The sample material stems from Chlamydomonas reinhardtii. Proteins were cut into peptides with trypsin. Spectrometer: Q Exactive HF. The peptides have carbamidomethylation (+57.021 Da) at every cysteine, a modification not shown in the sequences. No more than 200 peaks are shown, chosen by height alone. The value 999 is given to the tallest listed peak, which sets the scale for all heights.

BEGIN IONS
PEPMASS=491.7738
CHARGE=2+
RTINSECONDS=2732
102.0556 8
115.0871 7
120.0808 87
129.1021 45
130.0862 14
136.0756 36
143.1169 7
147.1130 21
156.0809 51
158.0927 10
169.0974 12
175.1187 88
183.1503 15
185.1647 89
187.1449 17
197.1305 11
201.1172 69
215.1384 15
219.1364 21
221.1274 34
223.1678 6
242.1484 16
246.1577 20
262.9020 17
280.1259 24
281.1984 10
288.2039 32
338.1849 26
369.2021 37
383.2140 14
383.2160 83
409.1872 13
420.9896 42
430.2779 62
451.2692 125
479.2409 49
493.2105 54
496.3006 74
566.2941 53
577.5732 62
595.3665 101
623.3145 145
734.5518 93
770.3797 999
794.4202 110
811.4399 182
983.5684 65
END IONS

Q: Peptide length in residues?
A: Residue count: 8.

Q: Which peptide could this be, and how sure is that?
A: LVFGDIYR [0.99]

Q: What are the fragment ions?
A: 175.12 is y_1+, 338.18 is y_2+, 451.27 is y_3+, 566.29 is y_4+, 623.31 is y_5+, 770.38 is y_6+, 158.09 is y_1-NH3+, 185.16 is a_2+, 120.08 is Imm-F, 136.08 is Imm-Y

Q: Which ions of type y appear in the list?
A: y1, y2, y3, y4, y5 and y6.

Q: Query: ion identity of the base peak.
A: Peak at m/z 770.3797, assigned y_6+: the last 6 residues (FGDIYR), charge 1+.

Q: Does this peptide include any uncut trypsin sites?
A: No.